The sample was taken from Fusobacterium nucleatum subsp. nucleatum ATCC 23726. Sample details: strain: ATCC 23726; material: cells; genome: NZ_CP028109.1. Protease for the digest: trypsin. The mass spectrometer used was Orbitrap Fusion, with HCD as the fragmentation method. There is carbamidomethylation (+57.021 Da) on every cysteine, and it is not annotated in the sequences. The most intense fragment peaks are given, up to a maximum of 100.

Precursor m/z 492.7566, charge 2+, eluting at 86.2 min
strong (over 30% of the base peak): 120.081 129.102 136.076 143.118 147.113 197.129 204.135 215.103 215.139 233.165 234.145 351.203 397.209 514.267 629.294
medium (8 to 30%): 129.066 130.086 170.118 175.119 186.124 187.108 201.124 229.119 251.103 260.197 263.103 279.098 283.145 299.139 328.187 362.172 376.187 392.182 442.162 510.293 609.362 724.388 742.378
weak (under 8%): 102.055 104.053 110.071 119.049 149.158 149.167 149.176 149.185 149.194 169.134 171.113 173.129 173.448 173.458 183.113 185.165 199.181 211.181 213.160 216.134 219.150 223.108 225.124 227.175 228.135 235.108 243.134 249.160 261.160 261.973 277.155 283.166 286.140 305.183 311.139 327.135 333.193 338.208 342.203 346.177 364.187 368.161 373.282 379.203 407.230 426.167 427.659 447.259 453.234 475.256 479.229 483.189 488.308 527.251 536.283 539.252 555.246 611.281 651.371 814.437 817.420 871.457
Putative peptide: EILDYFGK
Estimated confidence: almost certain
PTMs: none; Error: +2.3 ppm; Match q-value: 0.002; From protein: Bifunctional 3-dehydroquinate synthase/phosphatase (aroB, Q8RF47); Species: Fusobacterium nucleatum; Precursor neutral mass: 983.499 Da
Annotated peaks:
imm. F: 120.081
imm. Y: 136.076
a2: 215.139
y2: 204.135
y3: 351.203
y1-18: 129.102
y1: 147.113
y5: 629.294
y4: 514.267
int(DY-28): 251.103
int(LD): 229.119
int(LDY): 392.182
int(DY): 279.098
y6: 742.378
int(LD-28): 201.124
y1-17: 130.086
y2-17: 187.108
y2-18: 186.124
int(YF-28): 283.145
a1: 102.055
b2: 243.134
int(DYF): 426.167
b2-18: 225.124
int(IL-28): 199.181
int(YF): 311.139
int(ILD): 342.203
b3-18: 338.208
b4-18: 453.234
y5-18: 611.281
int(YFG): 368.161
int(DYFG): 483.189
int(IL): 227.175
int(LDYF): 539.252
y3-18: 333.193
Likely interfering peptide: LFDVLYSK (2+), giving y2 234.145, b2 261.160, b3 376.187, y3 397.209, b4 475.256, y4 510.293, y5 609.362, y6 724.388, y7 871.457